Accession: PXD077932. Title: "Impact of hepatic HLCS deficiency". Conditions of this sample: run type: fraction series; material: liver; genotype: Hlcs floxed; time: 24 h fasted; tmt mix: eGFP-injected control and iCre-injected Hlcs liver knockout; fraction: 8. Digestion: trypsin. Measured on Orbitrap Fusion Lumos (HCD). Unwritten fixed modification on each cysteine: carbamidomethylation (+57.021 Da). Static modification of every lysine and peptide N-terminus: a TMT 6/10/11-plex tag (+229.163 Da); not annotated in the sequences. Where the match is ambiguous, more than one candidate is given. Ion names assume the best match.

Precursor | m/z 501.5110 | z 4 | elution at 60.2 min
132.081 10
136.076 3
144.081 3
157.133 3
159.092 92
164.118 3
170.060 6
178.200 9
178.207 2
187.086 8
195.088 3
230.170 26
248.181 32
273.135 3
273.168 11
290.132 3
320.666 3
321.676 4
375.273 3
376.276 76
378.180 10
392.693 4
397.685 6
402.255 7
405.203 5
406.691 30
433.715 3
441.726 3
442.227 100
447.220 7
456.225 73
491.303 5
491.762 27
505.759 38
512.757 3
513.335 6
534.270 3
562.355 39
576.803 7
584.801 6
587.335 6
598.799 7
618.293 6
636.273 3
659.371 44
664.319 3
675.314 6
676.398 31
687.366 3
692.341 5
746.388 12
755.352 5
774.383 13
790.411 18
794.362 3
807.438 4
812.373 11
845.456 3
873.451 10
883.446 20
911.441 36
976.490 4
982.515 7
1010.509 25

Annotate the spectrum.
* 376.28 = y1
* 562.36 = y2
* 676.40 = y3
* 807.44 = y4
* 320.67 = b4++
* 755.35 = b5
* 378.18 = b5++
* 812.37 = b6
* 406.69 = b6++
* 911.44 = b7
* 456.23 = b7++
* 1010.51 = b8
* 505.76 = b8++
* 598.80 = b9++
* 664.32 = b10++
* 273.17 = y2-NH3++
* 659.37 = y3-NH3
* 790.41 = y4-NH3
* 976.49 = y5-NH3
* 794.36 = b6-H2O
* 397.69 = b6-H2O++
* 447.22 = b7-H2O++
* 883.45 = a7
* 982.52 = a8
* 159.09 = immonium W
* 230.17 = intact tag

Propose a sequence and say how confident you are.
* HGTDDGVVWMNWK | 99%

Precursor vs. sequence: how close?
By calculation the m/z is 501.5107, which means an error of +0.6 ppm.